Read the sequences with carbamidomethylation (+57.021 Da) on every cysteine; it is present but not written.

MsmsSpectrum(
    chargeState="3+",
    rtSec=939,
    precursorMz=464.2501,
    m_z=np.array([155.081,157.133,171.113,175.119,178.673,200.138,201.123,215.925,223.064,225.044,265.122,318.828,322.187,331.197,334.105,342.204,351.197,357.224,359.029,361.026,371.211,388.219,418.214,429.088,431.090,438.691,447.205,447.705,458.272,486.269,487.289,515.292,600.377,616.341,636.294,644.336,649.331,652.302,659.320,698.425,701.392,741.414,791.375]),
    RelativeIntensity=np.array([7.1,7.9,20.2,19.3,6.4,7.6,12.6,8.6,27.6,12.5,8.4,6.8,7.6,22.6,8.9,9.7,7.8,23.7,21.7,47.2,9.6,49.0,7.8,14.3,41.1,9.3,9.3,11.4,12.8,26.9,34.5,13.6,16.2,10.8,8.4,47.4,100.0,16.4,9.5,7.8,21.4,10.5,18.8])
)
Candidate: RVTTGEM[Oxidation]LVGPSK
ID confidence: 50%
Competing matches: RVTTGEM[Oxidation]IVGPSK [50%]
Leucine and isoleucine cannot be told apart here.
Observed mass: 1389.728 Da
Fragment assignments for the leading candidate:
* 331.197 = y3
* 334.105 = GEM[Oxidation] internal
* 357.224 = b3
* 388.219 = y4
* 458.272 = b4
* 487.289 = y5
* 515.292 = b5
* 600.377 = y6
* 616.341 = a6
* 644.336 = b6
* 791.375 = b7

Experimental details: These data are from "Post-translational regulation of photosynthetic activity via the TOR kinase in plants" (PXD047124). Species sampled: Nicotiana benthamiana. The sample: material: leaf; treatment: biotin labelling; extract: streptavidin enrichment of biotinylated proteins. Digested with trypsin. Fragmentation by HCD; spectra measured on Q Exactive.